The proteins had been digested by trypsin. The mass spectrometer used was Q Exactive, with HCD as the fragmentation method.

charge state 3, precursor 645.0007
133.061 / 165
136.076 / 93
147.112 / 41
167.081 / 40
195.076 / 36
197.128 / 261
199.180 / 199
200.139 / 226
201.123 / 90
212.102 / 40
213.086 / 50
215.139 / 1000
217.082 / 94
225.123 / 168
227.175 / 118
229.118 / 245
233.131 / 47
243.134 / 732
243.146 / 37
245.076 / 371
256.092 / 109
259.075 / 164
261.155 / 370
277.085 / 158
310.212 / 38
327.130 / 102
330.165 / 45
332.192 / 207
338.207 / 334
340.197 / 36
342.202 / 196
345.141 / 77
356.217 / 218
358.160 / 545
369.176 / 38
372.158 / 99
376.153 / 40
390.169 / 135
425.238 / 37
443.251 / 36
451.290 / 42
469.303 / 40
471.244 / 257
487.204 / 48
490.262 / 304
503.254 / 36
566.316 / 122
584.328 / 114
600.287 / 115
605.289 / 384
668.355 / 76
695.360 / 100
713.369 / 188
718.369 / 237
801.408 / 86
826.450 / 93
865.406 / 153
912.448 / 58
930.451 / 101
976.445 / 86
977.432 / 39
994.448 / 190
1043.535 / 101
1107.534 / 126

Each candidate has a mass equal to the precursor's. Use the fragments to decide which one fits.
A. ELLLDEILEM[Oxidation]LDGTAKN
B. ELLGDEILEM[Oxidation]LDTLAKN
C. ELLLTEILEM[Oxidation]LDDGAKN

Which one? A, ELLLDEILEM[Oxidation]LDGTAKN.

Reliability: high
Peak assignments: y1 133.061; y2 261.155; y3 332.192; y5 490.262; y6 605.289; y7 718.369; y8 865.406; y9 994.448; y10 1107.534; b2 243.134; b3 356.217; b4 469.303; b5 584.328; b6 713.369; b7 826.450; y2-H2O 243.146; y8-CH4SO 801.408; y9-CH4SO 930.451; y9-H2O 976.445; y9-NH3 977.432; y10-CH4SO 1043.535; b2-H2O 225.123; b3-H2O 338.207; b4-H2O 451.290; b5-H2O 566.316; b6-H2O 695.360; a2 215.139; internal-LL-CO 199.180; internal-AK 200.139; internal-LD-CO 201.123; internal-DE-CO 217.082; internal-LL 227.175; internal-LD 229.118; internal-DE 245.076; internal-EM[Oxidation]-H2O 259.075; internal-EM[Oxidation] 277.085; internal-LLD 342.202; internal-DGTA 345.141; internal-LDE 358.160; internal-LEM[Oxidation]-H2O 372.158; internal-M[Oxidation]LD 376.153; internal-LEM[Oxidation] 390.169; internal-LLDE 471.244; internal-ILEM[Oxidation] 503.254